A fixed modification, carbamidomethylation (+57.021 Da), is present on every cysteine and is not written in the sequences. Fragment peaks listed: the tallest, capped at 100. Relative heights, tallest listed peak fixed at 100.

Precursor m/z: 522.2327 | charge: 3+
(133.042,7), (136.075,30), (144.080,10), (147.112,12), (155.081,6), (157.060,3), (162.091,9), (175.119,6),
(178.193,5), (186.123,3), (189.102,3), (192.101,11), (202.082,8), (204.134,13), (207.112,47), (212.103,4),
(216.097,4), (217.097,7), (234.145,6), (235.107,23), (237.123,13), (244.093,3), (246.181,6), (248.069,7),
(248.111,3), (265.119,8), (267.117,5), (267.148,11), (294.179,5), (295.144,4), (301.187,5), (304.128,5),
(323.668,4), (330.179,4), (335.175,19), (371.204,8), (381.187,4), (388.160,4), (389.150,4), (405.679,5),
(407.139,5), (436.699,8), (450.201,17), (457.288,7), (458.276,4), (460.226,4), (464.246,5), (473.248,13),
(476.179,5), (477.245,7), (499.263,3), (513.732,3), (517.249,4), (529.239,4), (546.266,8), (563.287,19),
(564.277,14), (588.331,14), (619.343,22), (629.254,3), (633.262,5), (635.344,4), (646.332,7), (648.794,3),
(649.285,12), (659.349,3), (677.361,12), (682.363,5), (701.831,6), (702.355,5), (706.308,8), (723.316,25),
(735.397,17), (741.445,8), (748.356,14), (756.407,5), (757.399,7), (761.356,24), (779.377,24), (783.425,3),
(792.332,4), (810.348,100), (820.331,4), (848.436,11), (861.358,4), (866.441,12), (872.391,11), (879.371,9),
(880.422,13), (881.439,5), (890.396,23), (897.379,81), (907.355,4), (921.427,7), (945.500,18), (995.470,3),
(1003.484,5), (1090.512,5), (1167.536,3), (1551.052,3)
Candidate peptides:
#1 GPNEDGEMFMRPGK, highly likely, 90%
Mods: none; Precursor error: -3.0 ppm; Cleavages seen: 11 of 13; Specificity: one end was not made by the enzyme; Residues the ladder does not order: G1-P2, D5-G6
Peak annotations: y6 (735.397); y5 (588.331); y2 (204.134); y7 (866.441); y1 (147.112); y4 (457.288); b2 (155.081); y3 (301.187); y8 (995.470); y11++ (648.794); y10 (1167.536); y2-H2O (186.123)

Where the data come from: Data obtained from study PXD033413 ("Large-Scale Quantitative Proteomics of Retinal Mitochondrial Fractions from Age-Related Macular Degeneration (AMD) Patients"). Organism: Homo sapiens. Sample conditions: material: retinal pigment epithelium, organelle-enriched fraction; clinical group: no AMD (Minnesota Grading System stage 1). The enzyme used for digestion was trypsin. MS instrument: Orbitrap Fusion Lumos.